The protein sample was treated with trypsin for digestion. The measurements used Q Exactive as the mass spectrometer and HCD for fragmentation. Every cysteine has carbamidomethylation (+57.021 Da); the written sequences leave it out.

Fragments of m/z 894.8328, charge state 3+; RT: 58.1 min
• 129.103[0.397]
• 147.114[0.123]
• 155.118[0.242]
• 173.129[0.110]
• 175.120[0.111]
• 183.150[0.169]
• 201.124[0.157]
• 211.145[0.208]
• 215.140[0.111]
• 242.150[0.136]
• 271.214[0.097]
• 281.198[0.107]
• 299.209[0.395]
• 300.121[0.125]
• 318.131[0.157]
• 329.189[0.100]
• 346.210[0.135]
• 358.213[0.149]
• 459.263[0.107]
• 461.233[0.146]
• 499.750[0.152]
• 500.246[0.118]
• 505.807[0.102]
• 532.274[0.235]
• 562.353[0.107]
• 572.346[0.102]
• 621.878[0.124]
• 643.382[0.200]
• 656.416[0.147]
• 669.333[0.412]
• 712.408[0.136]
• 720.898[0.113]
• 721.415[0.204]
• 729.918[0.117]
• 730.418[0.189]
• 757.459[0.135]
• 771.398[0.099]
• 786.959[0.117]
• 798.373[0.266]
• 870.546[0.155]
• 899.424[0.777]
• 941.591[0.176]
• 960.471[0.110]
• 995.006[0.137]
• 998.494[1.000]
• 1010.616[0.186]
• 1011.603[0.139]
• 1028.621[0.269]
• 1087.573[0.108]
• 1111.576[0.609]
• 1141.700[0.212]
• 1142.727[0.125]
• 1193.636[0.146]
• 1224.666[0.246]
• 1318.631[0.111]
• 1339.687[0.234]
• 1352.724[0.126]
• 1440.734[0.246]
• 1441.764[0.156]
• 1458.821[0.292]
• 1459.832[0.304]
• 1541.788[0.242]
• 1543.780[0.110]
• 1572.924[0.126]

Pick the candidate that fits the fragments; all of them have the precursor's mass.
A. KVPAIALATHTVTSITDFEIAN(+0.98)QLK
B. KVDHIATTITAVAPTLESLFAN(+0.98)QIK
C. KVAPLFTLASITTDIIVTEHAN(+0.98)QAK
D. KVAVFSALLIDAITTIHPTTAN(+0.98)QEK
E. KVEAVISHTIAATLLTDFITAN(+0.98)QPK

Pick C, KVAPLFTLASITTDIIVTEHAN(+0.98)QAK.

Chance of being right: 95%
Peak labels:
* 147.114 = y1 +K
* 346.210 = y3 +QA
* 461.233 = y4 +N(+0.98)
* 532.274 = y5 +A
* 669.333 = y6 +H
* 798.373 = y7 +E
* 899.424 = y8 +T
* 998.494 = y9 +V
* 499.750 = y9++
* 1111.576 = y10 +I
* 1224.666 = y11 +I
* 1339.687 = y12 +D
* 1440.734 = y13 +T
* 1541.788 = y14 +T
* 771.398 = y14++
* 1087.573 = y20++
* 299.209 = b3 +KVA
* 656.416 = b6 +PLF
* 757.459 = b7 +T
* 870.546 = b8 +L
* 941.591 = b9 +A
* 1028.621 = b10 +S
* 1141.700 = b11 +I
* 621.878 = b12++ +T
* 1458.821 = b14 +TD
* 729.918 = b14++
* 129.103 = y1-H2O
* 201.124 = y2-NH3
* 211.145 = b2-NH3
* 281.198 = b3-H2O
* 1010.616 = b10-H2O
* 505.807 = b10-H2O++
* 562.353 = b11-H2O++
* 271.214 = a3
* 215.140 = int TL
* 300.121 = int TTD-H2O
* 318.131 = int TTD
* 358.213 = int PLF
* 459.263 = int PLFT
* 572.346 = int PLFTL
* 643.382 = int PLFTLA
* 730.418 = b14++ 13C
* 1459.832 = b14 13C